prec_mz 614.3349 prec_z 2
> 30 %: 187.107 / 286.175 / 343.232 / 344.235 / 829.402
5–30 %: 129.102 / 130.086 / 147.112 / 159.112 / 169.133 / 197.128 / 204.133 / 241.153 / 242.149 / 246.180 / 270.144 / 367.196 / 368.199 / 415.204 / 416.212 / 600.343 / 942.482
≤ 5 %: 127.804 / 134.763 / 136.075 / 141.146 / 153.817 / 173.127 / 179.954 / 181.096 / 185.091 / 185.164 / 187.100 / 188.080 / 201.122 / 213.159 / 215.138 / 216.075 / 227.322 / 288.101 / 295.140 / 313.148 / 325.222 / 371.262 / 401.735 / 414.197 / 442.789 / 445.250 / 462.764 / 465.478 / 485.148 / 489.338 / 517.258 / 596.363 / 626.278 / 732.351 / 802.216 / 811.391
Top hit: SVVLPSQTPDGK - secure
Modifications: none
Formula: C53H90N14O19
Calculated monoisotopic mass: 1226.6507 Da
Mass error: +3.7 ppm
Intensity explained: 39%
Cleavages seen: 8 of 11
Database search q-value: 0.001
Protein's organism: Saccharomyces cerevisiae
Precursor neutral mass: 1226.655 Da
Termini: one end was not made by the enzyme
Peak annotations:
y1: 147.112
y2: 204.133
y4: 416.212
y5: 517.258
y7: 732.351
y8: 829.402
y8++: 415.204
y9: 942.482
b2: 187.107
b3: 286.175
y1-H2O: 129.102
y1-NH3: 130.086
y8-H2O: 811.391
a2: 159.112
int. PSQ-H2O: 295.140
int. PSQ: 313.148
int. PSQT: 414.197
int. PSQTPD: 626.278

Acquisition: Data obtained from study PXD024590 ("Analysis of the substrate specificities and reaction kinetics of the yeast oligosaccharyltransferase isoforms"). Taxonomy: Saccharomyces cerevisiae. Immunopurified OST complexes (Ost4-1D4 tag) digested by FASP with trypsin; for site occupancy, peptides deglycosylated with EndoH; C18 ZipTip desalting; nanoLC C18 on Q Exactive, HCD data-dependent MS/MS (400–2000 m/z for occupancy, 800–2000 m/z for glycoprofiling). Conditions of this sample: strain: BY4742 derivative; material: purified oligosaccharyltransferase complex; genotype: OST3 complex only (ost6 deletion, OST3 overexpression, OST4-1D4 tag); extract: tryptic peptides, EndoH deglycosylated. Proteins were subjected to digestion with trypsin. Mass spectrometer Q Exactive, fragmentation HCD.